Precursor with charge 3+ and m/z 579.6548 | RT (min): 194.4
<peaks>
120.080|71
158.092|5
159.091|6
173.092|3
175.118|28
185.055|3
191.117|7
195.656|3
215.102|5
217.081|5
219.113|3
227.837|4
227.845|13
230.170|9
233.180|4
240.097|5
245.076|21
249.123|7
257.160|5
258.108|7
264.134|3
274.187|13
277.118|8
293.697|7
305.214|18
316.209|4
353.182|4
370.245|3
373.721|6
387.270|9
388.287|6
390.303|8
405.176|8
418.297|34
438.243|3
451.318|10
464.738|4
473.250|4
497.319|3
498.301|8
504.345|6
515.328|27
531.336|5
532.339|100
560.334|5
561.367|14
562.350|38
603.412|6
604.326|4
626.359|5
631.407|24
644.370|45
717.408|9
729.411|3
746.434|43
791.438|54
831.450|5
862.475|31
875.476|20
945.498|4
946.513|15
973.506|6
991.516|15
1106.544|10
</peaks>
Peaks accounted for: y1+ +R (175.118); y2+ +V (274.187); y3+ +L (387.270); y4+ +Q (515.328); y5+ +E (644.370); y6+ +F (791.438); y7+ +A (862.475); y8+ +E (991.516); y9+ +D (1106.544); b1+ +[TMTpro]-L (418.297); b2+ +N (532.339); b3+ +V (631.407); b4+ +D (746.434); b5+ +E (875.476); b6+ +A (946.513); y1-NH3+ (158.092); y2-NH3+ (257.160); y3-NH3+ (370.245); y4-H2O+ (497.319); y4-NH3+ (498.301); y5-H2O+ (626.359); y8-H2O+ (973.506); b4-NH3+ (729.411); a1+ (390.303); a2+ (504.345); a3+ (603.412); internal AF-CO (191.117); internal VD (215.102); internal DE-CO (217.081); internal AF (219.113); internal EQ-H2O (240.097); internal DE (245.076); internal FE-CO (249.123); internal EQ (258.108); internal FE (277.118); internal FEQ (405.176); immonium F (120.080); cleaved tag (305.214)
Interpretation: [TMTpro]-LNVDEAFEQLVR (near certain, 99%)
Chemical formula: C71[13C]7H126N18[15N]2O24
Error: -0.2 ppm
Matched intensity: 79%
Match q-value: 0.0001
From protein: Ras-related protein R-Ras (RRAS, P10301)
Species: Homo sapiens

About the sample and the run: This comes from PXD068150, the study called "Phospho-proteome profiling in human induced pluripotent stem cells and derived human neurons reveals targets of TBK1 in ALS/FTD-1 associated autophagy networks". Sample organism: Homo sapiens. Sample details: method: TMTpro 18-plex, Orbitrap HCD MS2. The digesting enzyme was trypsin. Fragmentation used: HCD.